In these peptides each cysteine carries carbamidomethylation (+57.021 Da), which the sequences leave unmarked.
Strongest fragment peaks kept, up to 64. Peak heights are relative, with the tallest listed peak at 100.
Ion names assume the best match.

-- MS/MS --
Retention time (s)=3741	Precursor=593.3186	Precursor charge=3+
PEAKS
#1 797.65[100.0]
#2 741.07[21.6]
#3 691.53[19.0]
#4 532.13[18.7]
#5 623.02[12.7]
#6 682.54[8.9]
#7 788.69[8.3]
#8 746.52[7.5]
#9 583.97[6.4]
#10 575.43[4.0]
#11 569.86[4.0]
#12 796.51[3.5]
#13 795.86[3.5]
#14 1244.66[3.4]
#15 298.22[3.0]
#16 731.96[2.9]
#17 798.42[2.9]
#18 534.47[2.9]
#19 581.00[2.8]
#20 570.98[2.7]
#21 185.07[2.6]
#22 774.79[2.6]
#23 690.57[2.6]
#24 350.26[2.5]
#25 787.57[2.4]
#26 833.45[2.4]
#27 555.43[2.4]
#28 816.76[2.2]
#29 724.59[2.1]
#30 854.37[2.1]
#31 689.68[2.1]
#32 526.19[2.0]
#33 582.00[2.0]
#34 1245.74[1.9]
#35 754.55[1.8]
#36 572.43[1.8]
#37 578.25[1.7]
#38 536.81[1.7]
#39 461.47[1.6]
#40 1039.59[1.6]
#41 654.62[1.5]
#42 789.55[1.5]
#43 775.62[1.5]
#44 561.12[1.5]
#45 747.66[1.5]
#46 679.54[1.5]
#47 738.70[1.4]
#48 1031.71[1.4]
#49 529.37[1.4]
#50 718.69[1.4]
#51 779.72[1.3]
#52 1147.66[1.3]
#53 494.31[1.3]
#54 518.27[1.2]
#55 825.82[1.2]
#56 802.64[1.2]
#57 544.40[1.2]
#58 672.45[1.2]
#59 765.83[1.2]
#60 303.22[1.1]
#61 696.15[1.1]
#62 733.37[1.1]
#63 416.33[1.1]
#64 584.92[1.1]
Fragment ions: 555.43 = y5, 833.45 = y7 +YD, 1244.66 = y10 +PWQ, 623.02 = y10^2, 691.53 = y11^2 +H, 741.07 = y12^2 +V, 797.65 = y13^2 +L, 532.13 = y13^3, 854.37 = y14^2 +I, 569.86 = y14^3, 185.07 = b2 +AI, 298.22 = b3 +L, 534.47 = b5 +VH, 816.76 = b14^2, 682.54 = y11-18^2, 1245.74 = y10 13C
Matches: {"AILVHPWQYDHTIGK": "very strong, 99%"}
Modifications: none
Share of listed intensity explained: 67%
Organism: Staphylococcus aureus

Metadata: Species sampled: Staphylococcus aureus subsp. aureus str. Newman. The sample: strain: Newman; material: cells; medium: chemically defined medium without methionine; treatment: methionine addition after methionine deprivation; dose: 10 mM methionine; time: 240 min after methionine addition; method: Orbitrap Elite, label-free. enzyme=trypsin. Fragmentation type: CID. The fragment scans are low resolution (about ±0.5 m/z).